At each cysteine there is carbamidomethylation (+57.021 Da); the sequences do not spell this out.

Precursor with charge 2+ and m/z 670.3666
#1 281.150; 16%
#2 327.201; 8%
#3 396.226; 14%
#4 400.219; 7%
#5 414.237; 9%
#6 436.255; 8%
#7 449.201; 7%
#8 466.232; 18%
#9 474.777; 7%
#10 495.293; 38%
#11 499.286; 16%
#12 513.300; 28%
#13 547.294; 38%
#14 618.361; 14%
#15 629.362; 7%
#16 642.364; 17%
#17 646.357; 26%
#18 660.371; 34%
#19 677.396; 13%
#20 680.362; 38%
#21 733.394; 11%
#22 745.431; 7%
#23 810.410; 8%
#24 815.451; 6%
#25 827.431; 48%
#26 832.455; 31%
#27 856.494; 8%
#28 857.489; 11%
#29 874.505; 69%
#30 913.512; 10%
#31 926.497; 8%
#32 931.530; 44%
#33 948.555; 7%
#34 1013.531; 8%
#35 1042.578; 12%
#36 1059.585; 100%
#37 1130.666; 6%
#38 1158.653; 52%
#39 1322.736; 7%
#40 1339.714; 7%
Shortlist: {"VQVSVFK(+86.04)GQVY": 0.90}
Mods: hydroxyisobutyrylation on K7
Intensity explained: 74%
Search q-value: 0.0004
Source protein: Argininosuccinate synthase (Ass1, P16460)
Protein's organism: Mus musculus
Observed mass: 1338.719 Da
Termini: one end was not made by the enzyme
Residues the ladder does not order: V1-V3
Fragment matches:
281.150: y2
327.201: b3
396.226: b4-H2O
400.219: int(K(+86.04)GQ)
414.237: b4
449.201: y4-NH3
466.232: y4
495.293: b5-H2O
499.286: int(K(+86.04)GQV)
513.300: b5
642.364: b6-H2O
660.371: b6
680.362: y5
810.410: y6-NH3
827.431: y6
856.494: b7-H2O
874.505: b7
913.512: b8-H2O
926.497: y7
931.530: b8
1013.531: y8
1059.585: b9
1158.653: b10

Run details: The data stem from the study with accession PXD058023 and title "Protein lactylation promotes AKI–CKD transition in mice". Sample organism: Mus musculus. The sample: material: kidney. Proteolysis was carried out with trypsin. MS used: timsTOF Pro. Peaks come from MaxQuant's processed lists, in which most multiply charged fragments are given as 1+.